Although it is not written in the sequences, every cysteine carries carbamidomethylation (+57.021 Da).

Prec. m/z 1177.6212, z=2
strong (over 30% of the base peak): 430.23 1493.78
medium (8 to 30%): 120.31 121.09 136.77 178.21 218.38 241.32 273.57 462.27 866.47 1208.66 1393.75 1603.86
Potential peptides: {"SGVFVSGVQPTSPAALQGLQPADK": "60%"}
Peak identities: 1493.78 = y15 | 430.23 = y4 | 1208.66 = y12 | 1603.86 = y16-H2O

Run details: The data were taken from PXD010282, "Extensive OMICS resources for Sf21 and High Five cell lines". Organisms in this study: Spodoptera frugiperda and Trichoplusia ni. Cleavage enzyme: trypsin. Fragment peaks have been charge-reduced to 1+ wherever their charge could be determined.